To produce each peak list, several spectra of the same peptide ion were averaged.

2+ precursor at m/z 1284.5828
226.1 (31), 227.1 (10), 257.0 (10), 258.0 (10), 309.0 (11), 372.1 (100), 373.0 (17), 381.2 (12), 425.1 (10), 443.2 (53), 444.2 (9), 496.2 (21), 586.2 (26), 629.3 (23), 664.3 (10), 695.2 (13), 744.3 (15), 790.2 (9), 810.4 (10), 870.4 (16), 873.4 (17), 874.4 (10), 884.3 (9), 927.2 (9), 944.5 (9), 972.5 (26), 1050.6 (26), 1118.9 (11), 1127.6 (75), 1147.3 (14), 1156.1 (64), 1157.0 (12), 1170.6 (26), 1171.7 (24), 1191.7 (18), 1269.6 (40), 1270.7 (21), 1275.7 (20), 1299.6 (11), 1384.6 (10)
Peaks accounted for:
| m/z | ion |
|---|---|
| 372.1 | y3 |
| 373.0 | y3 iso1 |
| 443.2 | y4 |
| 444.2 | y4 iso1 |
| 629.3 | y6 |
| 695.2 | b8 |
| 744.3 | y7 |
| 810.4 | b9 |
| 873.4 | y8 |
| 874.4 | y8 iso1 |
| 972.5 | y9 |
| 1050.6 | y20^2 |
| 1127.6 | y22^2 |
| 1156.1 | y23^2 |
| 1191.7 | y24^2 |
| 1269.6 | y12 |
| 1270.7 | y12 iso1 |
| 1275.7 | precursor-H2O^2 |
| 1299.6 | b14 |
| 1384.6 | y13 |
Possible peptides:
* VSAGPGPEN[Deamidated]SGDDDPTVVEDSVAPQK: 0.99
PTMs: deamidation on N9 | Share of listed intensity explained: 67% | Backbone bonds with an ion: 14 of 25

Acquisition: The analysed material came from Zea mays. MS/MS fragmentation: HCD. Expect fragment mass errors of up to 0.5 m/z.